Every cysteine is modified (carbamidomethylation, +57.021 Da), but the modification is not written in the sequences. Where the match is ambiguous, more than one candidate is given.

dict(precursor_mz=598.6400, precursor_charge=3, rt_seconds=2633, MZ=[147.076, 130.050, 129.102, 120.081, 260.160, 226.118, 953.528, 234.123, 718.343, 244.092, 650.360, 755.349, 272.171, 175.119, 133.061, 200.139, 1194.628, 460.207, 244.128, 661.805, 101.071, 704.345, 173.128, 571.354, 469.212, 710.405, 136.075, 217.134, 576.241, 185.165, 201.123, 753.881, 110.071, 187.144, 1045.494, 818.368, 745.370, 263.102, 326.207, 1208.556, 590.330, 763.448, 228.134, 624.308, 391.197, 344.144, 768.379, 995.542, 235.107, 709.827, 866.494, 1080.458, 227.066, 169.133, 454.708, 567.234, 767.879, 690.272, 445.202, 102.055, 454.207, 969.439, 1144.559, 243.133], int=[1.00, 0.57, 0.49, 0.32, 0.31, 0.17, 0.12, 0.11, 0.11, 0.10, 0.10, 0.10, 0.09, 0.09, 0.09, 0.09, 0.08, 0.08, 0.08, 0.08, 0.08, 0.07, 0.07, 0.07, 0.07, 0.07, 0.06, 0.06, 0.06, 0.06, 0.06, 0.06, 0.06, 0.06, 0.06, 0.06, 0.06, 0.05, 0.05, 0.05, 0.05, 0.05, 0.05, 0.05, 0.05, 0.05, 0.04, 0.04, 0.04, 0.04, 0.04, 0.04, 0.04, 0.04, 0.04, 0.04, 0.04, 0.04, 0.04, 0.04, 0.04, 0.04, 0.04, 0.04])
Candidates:
  FDKPFSNEDKNLVIQ [very strong, 99%]
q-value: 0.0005; Source protein: Calreticulin (LOC116307343, A0A6P8J0L6); Measured neutral mass: 1792.898 Da; Residues the ladder does not order: F1-D2, P4-D9
Labelled peaks:
immonium Q	101.071
immonium E	102.055
immonium F	120.081
y1-NH3	130.050
y1	147.076
int NL-CO	200.139
int NL	228.134
a2	235.107
y2-NH3	243.133
int NE	244.092
int DK	244.128
y2	260.160
b2	263.102
b3	391.197
b11^2+	661.805
int PFSNED	690.272
b6-H2O	704.345
b12-NH3^2+	709.827
b12^2+	718.343
b13^2+	767.879
b13^2+ isotope	768.379
b9	1080.458
b10	1208.556

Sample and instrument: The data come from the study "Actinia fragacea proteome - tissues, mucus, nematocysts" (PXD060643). The sample was prepared from Actinia fragacea. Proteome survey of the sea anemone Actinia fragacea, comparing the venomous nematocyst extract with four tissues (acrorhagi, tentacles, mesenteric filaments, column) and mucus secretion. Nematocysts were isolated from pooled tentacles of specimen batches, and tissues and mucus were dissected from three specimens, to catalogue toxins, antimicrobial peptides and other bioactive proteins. Experimental condition: extract: SDT buffer protein extract, trypsin digest. Protein cleavage by trypsin. Data acquired on Q Exactive HF.